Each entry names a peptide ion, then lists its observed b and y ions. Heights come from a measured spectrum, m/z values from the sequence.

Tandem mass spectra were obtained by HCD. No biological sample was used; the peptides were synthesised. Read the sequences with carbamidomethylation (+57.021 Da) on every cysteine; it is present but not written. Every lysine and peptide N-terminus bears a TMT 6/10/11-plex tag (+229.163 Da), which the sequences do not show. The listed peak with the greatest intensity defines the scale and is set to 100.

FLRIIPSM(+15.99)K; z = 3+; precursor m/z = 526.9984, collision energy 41
1. (323.716,100) b3++
2. (354.202,7) y4++
3. (376.276,34) y1
4. (377.239,29) b1
5. (380.258,18) b4++
6. (436.800,23) b5++
7. (485.326,5) b6++
8. (490.323,27) b2
9. (523.311,5) y2
10. (528.842,9) b7++
11. (545.336,4) y7++
12. (610.343,5) y3
13. (646.424,9) b3
14. (707.396,11) y4
15. (759.508,7) b4
16. (872.592,14) b5
17. (1202.749,23) y8
18. (1203.712,21) b8

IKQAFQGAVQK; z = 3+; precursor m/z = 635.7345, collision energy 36
1. (252.671,3) y2++
2. (302.205,2) y3++
3. (343.254,26) b1
4. (350.760,20) b2++
5. (376.276,81) y1
6. (414.789,51) b3++
7. (450.308,93) b4++
8. (504.334,92) y2
9. (523.842,75) b5++
10. (587.871,97) b6++
11. (603.403,54) y3
12. (616.382,91) b7++
13. (651.900,99) b8++
14. (674.440,29) y4
15. (700.512,9) b2
16. (701.435,42) b9++
17. (731.461,100) y5
18. (765.464,19) b10++
19. (781.975,33) y10++
20. (828.571,13) b3
21. (859.520,39) y6
22. (899.608,16) b4
23. (1006.588,26) y7
24. (1046.676,18) b5
25. (1077.625,18) y8
26. (1174.735,9) b6
27. (1205.684,8) y9
28. (1231.756,8) b7
29. (1302.793,15) b8
30. (1401.862,8) b9

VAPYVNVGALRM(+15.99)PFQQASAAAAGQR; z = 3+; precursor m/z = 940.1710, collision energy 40
1. (175.119,35) y1
2. (303.178,2) y2
3. (329.239,100) b1
4. (360.199,19) y3
5. (400.276,75) b2
6. (431.236,12) y4
7. (497.328,6) b3
8. (502.273,9) y5
9. (573.310,17) y6
10. (644.347,14) y7
11. (651.831,1) y13++
12. (660.392,37) b4
13. (685.411,12) b11++
14. (759.460,23) b5
15. (802.417,19) y9
16. (873.503,34) b6
17. (880.990,1) b14++
18. (895.460,3) y17++
19. (930.475,15) y10
20. (945.019,2) b15++
21. (972.572,11) b7
22. (1029.593,9) b8
23. (1058.534,10) y11
24. (1100.630,13) b9
25. (1205.602,12) y12
26. (1302.655,46) y13

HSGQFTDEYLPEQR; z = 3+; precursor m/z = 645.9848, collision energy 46
1. (175.119,69) y1
2. (184.118,16) b1++
3. (227.634,21) b2++
4. (256.145,22) b3++
5. (303.178,90) y2
6. (320.174,49) b4++
7. (367.229,100) b1
8. (393.708,5) b5++
9. (432.220,18) y3
10. (454.261,47) b2
11. (501.746,4) b7++
12. (511.283,87) b3
13. (529.273,92) y4
14. (639.341,95) b4
15. (642.357,25) y5
16. (786.410,8) b5
17. (805.420,17) y6
18. (887.457,2) b6
19. (934.463,10) y7
20. (1002.484,12) b7
21. (1049.490,5) y8
22. (1131.527,3) b8
23. (1150.537,2) y9

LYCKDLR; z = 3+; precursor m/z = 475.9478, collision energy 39
1. (175.119,22) y1
2. (288.203,100) y2
3. (343.254,9) b1
4. (506.318,4) b2
5. (512.307,4) b4++
6. (542.295,3) y6++
7. (569.820,63) b5++
8. (626.362,3) b6++
9. (666.348,1) b3

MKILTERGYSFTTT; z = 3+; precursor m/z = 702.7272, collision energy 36
1. (120.066,98) y1
2. (221.113,100) y2
3. (322.161,6) y3
4. (359.738,64) b2++
5. (361.211,32) b1
6. (416.280,61) b3++
7. (472.822,58) b4++
8. (523.346,24) b5++
9. (587.867,47) b6++
10. (665.918,24) b7++
11. (694.428,8) b8++
12. (718.469,8) b2
13. (775.960,15) b9++
14. (819.476,58) b10++
15. (831.553,6) b3
16. (873.485,20) y13++
17. (893.010,65) b11++
18. (932.447,11) y8
19. (943.534,48) b12++
20. (994.058,14) b13++
21. (1061.490,6) y9
22. (1162.537,20) y10
23. (1174.727,5) b6
24. (1275.622,15) y11
25. (1388.706,11) y12

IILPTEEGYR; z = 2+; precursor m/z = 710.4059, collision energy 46
1. (175.119,50) y1
2. (338.182,5) y2
3. (343.254,100) b1
4. (395.204,36) y3
5. (456.338,72) b2
6. (524.246,20) y4
7. (569.422,43) b3
8. (653.289,5) y5
9. (754.337,4) y6
10. (767.523,3) b5
11. (851.389,15) y7
12. (896.565,2) b6
13. (964.473,7) y8
14. (1077.557,7) y9

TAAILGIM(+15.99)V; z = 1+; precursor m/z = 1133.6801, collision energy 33
1. (265.122,7) y2
2. (331.218,11) b1
3. (378.206,2) y3
4. (402.255,22) b2
5. (435.227,1) y4
6. (473.292,83) b3
7. (548.311,3) y5
8. (586.376,100) b4
9. (699.460,62) b5
10. (756.482,71) b6
11. (869.566,40) b7
12. (1016.601,5) b8